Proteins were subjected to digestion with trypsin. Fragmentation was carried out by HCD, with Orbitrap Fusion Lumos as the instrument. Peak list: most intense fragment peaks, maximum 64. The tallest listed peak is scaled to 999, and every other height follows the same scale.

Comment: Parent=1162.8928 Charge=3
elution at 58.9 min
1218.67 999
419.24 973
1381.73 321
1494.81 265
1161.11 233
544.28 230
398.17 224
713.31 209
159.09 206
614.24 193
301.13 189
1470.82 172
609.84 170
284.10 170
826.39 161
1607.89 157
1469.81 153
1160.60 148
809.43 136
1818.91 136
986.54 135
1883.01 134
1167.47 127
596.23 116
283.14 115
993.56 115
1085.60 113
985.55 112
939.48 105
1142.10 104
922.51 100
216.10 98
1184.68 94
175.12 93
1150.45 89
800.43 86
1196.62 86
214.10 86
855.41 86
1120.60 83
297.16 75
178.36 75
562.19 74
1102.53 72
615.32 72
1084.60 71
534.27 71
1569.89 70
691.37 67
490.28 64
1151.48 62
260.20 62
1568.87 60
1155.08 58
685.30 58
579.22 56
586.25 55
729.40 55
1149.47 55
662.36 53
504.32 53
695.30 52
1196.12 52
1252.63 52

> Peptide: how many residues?
31 residues in total.

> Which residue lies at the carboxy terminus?
R, arginine.

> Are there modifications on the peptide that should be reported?
No modifications to list.

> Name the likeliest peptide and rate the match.
WNYDGSSTGQAPGQDSEVILYPQAIFKDPFR
Certainty: 0.99

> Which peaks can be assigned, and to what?
175.12: y(1) +R
419.24: y(3) +PF
534.27: y(4) +D
662.36: y(5) +K
809.43: y(6) +F
922.51: y(7) +I
993.56: y(8) +A
1218.67: y(10) +PQ
609.84: y(10) 2+
1381.73: y(11) +Y
691.37: y(11) 2+
1494.81: y(12) +L
1607.89: y(13) +I
1160.60: y(20) 2+
1196.12: y(21) 2+ +A
301.13: b(2) +WN
579.22: b(4) +YD
1167.47: b(11)
284.10: b(2)-NH3
562.19: b(4)-NH3
1149.47: b(11)-H2O
1150.45: b(11)-NH3
283.14: PGQ internal
297.16: QAP internal
398.17: PGQD internal
614.24: PGQDSE internal
159.09: immonium W
1161.11: y(20) 2+ 13C
1196.62: y(21) 2+ 13C

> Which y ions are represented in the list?
y1, y3, y4, y5, y6, y7, y8, y10, y11, y12, y13, y20 and y21.

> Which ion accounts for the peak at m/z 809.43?
m/z: 809.43 | Ion: y(6) | Description: the last 6 residues (FKDPFR), charge 1+